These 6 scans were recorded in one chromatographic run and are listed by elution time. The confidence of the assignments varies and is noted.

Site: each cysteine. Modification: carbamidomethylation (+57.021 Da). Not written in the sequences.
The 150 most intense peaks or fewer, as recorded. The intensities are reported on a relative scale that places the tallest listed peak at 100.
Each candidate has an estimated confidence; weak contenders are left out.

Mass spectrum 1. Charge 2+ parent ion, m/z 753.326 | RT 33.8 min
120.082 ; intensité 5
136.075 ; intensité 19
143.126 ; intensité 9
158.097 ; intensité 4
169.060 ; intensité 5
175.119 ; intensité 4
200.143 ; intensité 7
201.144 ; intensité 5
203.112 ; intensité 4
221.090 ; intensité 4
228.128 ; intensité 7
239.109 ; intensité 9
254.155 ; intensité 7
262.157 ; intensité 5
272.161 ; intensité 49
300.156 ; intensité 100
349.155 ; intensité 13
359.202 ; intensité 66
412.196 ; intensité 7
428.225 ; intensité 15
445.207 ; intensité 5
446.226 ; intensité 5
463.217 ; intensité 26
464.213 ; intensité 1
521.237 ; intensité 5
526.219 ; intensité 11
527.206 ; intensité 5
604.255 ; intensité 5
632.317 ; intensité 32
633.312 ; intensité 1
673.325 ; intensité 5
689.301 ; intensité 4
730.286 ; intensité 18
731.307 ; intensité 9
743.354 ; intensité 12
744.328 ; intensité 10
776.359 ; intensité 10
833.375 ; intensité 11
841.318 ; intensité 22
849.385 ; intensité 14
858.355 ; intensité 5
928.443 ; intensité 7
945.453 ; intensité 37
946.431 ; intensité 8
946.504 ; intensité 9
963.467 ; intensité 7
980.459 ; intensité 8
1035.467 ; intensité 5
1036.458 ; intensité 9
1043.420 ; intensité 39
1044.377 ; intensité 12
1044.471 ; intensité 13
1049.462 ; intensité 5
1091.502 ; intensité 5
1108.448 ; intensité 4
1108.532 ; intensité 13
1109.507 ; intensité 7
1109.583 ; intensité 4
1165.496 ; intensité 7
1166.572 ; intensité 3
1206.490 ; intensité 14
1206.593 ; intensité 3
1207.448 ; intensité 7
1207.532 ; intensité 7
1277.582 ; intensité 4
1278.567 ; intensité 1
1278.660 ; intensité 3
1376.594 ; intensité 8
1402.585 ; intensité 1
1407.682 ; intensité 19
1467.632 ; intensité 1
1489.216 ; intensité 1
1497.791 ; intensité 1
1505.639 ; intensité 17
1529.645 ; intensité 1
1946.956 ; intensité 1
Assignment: (ac)-SGLYGQQGFS(ph)PSR
Conf.: confident
Calculated monoisotopic mass: 1504.6348 Da
Observed mass: 1504.637 Da
Matched peaks:
175.119	y1 +R
359.202	y3 +PS
730.286	y6 +GFS(ph)
858.355	y7 +Q
1043.420	y9 +GQ
1206.490	y10 +Y
1376.594	y12 +GL
300.156	b3 +(ac)-SGL
463.217	b4 +Y
776.359	b7 +GQQ
833.375	b8 +G
980.459	b9 +F
428.225	y4-98
632.317	y6-98
841.318	y7-17
945.453	y9-98
1108.532	y10-98
169.060	b2-18
445.207	b4-18
1049.462	b10-98
272.161	a3
744.328	p-18(2+)
1505.639	p
221.090	int YG
120.082	Imm-F
136.075	Imm-Y

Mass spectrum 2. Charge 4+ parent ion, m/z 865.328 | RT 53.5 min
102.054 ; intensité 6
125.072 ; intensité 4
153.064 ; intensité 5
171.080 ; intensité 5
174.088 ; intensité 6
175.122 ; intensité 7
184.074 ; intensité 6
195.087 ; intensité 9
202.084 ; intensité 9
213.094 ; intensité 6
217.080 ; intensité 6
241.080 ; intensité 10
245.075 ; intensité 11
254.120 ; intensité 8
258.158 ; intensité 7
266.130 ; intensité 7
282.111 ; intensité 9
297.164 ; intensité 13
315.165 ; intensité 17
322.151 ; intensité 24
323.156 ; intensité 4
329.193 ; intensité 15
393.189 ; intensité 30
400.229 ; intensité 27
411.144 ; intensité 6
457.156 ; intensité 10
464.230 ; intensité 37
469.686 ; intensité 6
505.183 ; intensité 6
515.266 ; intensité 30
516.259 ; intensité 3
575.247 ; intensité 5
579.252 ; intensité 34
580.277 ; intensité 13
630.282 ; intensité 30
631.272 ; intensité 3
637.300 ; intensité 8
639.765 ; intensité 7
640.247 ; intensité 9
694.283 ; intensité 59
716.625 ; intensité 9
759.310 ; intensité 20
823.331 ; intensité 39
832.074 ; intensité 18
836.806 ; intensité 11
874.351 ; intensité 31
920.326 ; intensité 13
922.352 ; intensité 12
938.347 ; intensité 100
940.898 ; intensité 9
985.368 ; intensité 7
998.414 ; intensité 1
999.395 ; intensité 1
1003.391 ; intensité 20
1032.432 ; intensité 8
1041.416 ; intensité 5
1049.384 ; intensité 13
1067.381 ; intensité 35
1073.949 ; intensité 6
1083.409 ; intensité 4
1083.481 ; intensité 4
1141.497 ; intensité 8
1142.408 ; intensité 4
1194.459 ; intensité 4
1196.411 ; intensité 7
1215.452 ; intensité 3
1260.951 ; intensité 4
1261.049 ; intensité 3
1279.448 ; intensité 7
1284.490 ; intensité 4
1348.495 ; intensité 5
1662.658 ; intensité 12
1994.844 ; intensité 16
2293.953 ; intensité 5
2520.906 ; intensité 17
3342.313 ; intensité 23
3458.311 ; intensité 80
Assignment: NSIAGHGHDHDHGQDTGGSNST(ph)EEDEDDAAM(ox)R
Conf.: leaning
Runners-up: NSIAGHGHDHDHGQDTGGS(ph)NSTEEDEDDAAM(ox)R - doubtful; NSIAGHGHDHDHGQDTGGSNS(ph)TEEDEDDAAM(ox)R - doubtful
Observed mass: 3457.283 Da
Matched peaks for the first candidate:
175.122	y1 +R
322.151	y2 +M(ox)
393.189	y3 +A
464.230	y4 +A
579.252	y5 +D
694.283	y6 +D
823.331	y7 +E
938.347	y8 +D
469.686	y8(2+)
1067.381	y9 +E
1196.411	y10 +E
836.806	y31(4+)
202.084	b2 +NS
315.165	b3 +I
580.277	b6 +AGH
637.300	b7 +G
1141.497	b11
639.765	b12(2+) +H
940.898	b19(2+)
1994.844	b20 +N
1041.416	b21(2+) +S
2520.906	b24 +T(ph)EE
1260.951	b24(2+)
922.352	b26(3+) +DE
153.064	y2-17(2+)
329.193	y3-64
400.229	y4-64
630.282	y6-64
874.351	y8-64
920.326	y8-18
1003.391	y9-64
1049.384	y9-18
1279.448	y11-98
640.247	y11-98(2+)
184.074	b2-18
1662.658	b16-17
1032.432	b21-18(2+)
2293.953	b23-98
174.088	a2
195.087	int GH
217.080	int DT
245.075	int ED
102.054	Imm-E
323.156	y2 isotope

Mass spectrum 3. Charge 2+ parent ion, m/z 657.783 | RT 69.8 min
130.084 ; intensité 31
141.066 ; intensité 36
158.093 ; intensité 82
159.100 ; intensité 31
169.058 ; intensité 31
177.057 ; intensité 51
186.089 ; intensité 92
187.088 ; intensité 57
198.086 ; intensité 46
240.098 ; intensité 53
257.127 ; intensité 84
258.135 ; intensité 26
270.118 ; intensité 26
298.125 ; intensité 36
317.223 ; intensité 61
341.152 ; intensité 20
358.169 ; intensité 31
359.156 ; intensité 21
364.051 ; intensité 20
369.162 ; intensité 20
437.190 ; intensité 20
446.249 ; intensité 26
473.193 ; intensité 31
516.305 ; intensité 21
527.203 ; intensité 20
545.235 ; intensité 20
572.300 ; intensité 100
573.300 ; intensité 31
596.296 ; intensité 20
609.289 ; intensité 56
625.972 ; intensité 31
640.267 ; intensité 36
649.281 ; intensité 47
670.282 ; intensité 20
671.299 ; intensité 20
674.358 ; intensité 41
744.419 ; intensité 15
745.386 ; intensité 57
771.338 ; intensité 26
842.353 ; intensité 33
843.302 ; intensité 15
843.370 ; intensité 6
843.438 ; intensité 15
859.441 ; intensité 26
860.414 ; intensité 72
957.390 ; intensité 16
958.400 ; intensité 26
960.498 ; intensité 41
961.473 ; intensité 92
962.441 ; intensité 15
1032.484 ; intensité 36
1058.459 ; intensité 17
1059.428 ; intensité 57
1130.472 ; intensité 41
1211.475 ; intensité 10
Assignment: NAATDATGS(ph)EGLK
Conf.: confident
Calculated monoisotopic mass: 1313.5500 Da
Observed mass: 1313.551 Da
Matched peaks:
317.223	y3 +GLK
670.282	y6 +GS(ph)E
771.338	y7 +T
842.353	y8 +A
957.390	y9 +D
1058.459	y10 +T
186.089	b2 +NA
257.127	b3 +A
358.169	b4 +T
473.193	b5 +D
130.084	y1-17
572.300	y6-98
169.058	b2-17
240.098	b3-17
341.152	b4-17
527.203	b6-17
158.093	a2
649.281	p-17(2+)
359.156	int AATD
573.300	y6-98 isotope

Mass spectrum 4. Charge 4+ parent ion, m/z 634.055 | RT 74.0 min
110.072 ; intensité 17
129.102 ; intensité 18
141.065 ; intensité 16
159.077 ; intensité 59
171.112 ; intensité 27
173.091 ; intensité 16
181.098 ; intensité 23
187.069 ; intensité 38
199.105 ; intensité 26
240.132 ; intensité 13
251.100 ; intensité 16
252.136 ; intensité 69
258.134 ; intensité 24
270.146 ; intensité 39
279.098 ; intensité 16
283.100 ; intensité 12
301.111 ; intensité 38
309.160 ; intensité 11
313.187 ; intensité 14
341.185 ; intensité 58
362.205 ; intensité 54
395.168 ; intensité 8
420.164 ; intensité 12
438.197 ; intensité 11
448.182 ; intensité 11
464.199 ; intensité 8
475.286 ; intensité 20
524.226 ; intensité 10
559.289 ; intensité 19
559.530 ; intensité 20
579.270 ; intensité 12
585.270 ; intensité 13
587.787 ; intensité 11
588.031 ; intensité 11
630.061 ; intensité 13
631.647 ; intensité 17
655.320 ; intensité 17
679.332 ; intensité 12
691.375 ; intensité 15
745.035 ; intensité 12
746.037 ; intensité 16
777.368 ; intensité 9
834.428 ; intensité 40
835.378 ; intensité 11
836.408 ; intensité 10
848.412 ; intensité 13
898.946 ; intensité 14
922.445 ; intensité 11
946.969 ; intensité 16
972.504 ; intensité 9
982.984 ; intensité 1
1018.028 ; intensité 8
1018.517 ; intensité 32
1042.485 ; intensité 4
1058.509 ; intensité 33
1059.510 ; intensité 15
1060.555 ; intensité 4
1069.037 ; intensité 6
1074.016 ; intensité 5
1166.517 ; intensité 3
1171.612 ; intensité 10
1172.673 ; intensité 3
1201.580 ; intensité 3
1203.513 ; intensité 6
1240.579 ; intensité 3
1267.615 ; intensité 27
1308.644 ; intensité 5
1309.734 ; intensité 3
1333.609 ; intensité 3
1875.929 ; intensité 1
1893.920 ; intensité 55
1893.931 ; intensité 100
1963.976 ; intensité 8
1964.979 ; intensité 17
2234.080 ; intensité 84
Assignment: DANPTAAPTSGNQHLSHGSSQLSQK
Conf.: fairly confident
Calculated monoisotopic mass: 2532.1953 Da
Observed mass: 2532.191 Da
Matched peaks:
362.205	y3 +SQK
475.286	y4 +L
834.428	y8
1058.509	y10 +SH
1171.612	y11 +L
1308.644	y12 +H
946.969	y18(2+)
631.647	y18(3+)
1963.976	y19 +A
655.320	y19(3+)
745.035	y22(3+) +PTA
187.069	b2 +DA
301.111	b3 +N
129.102	y1-18
173.091	y3-17(2+)
1875.929	y18-17
283.100	b3-18
159.077	a2
240.132	int AAP
252.136	int PTA-18
270.146	int PTA
110.072	Imm-H
1059.510	y10 isotope
1964.979	y19 isotope

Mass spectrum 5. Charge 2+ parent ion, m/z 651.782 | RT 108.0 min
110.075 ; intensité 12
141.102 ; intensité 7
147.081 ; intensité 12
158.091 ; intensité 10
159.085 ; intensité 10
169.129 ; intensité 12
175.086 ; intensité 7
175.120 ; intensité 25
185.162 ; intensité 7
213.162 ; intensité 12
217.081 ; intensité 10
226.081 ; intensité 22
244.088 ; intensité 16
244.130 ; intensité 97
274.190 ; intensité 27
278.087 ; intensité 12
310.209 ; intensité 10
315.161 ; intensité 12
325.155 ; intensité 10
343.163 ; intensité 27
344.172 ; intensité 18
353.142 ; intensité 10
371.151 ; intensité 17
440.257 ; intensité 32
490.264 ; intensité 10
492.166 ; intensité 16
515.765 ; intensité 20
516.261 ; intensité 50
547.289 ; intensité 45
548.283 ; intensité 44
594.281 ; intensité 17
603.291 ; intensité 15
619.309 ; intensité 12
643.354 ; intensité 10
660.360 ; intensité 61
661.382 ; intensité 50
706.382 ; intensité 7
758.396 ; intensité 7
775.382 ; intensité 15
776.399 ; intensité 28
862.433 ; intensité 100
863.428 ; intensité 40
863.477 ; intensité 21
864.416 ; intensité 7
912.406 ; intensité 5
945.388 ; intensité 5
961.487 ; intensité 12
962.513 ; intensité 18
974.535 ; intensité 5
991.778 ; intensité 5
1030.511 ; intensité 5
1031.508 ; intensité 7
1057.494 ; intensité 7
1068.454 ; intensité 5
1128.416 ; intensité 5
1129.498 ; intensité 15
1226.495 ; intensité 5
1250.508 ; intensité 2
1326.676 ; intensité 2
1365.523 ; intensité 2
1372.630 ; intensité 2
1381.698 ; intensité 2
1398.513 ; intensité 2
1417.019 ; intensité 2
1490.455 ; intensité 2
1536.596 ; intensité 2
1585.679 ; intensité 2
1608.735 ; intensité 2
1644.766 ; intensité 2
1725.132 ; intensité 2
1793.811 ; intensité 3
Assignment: SSS(ph)VSDLGSEVR
Conf.: leaning
Runners-up: S(ph)SSVSDLGSEVR - doubtful; SS(ph)SVSDLGSEVR - doubtful
Observed mass: 1301.549 Da
Matched peaks for the first candidate:
175.120	y1 +R
274.190	y2 +V
490.264	y4 +SE
547.289	y5 +G
660.360	y6 +L
775.382	y7 +D
862.433	y8 +S
961.487	y9 +V
158.091	y1-17
643.354	y6-17
1030.511	y10-98
515.765	y10-98(2+)
244.088	b3-98
343.163	b4-98
863.428	y8 isotope

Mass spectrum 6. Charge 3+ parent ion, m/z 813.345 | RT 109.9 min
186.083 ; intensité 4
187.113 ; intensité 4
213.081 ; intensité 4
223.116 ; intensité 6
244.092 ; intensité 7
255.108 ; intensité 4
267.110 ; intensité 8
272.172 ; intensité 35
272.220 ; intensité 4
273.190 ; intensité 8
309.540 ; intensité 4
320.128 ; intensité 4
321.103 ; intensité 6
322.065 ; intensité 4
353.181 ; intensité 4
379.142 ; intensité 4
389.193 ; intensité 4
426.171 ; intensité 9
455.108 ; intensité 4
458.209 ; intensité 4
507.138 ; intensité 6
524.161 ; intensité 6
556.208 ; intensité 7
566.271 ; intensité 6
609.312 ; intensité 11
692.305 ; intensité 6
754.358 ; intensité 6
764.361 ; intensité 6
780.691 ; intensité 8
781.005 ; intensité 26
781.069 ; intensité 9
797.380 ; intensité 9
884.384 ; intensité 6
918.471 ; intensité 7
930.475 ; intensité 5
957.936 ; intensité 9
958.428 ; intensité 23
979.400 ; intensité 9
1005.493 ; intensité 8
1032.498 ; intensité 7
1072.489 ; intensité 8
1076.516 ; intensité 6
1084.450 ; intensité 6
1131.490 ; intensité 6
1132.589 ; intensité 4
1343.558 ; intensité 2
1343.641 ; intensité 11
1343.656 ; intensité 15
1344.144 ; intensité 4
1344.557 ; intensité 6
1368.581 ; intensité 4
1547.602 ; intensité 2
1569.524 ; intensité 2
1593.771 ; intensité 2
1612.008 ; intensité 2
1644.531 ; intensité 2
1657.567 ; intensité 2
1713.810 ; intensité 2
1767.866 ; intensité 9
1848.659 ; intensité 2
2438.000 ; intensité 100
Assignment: ANS(ph)GNFSSSYPDVNTAHAHEPR
Conf.: fairly confident
Calculated monoisotopic mass: 2437.0084 Da
Observed mass: 2437.013 Da
Matched peaks:
272.172	y2 +PR
609.312	y5 +AHE
918.471	y8 +TAH
1032.498	y9 +N
1343.641	y12 +PDV
1593.771	y14 +SY
797.380	y14(2+)
957.936	y17(2+) +FSS
524.161	b5
255.108	b3-98
426.171	b5-98
780.691	p-98(3+)

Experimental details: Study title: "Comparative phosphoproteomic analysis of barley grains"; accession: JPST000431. The study asks how abscisic acid signalling through protein phosphorylation changes during after-ripening, when barley seed dormancy is lost. Phosphoproteomes of embryos from barley grains were compared. Recorded for this sample: organism: Hordeum vulgare; material: seed embryo; extract: phosphopeptide enrichment (HAMMOC). For digestion, trypsin was used. Instrument of acquisition: TripleTOF 5600.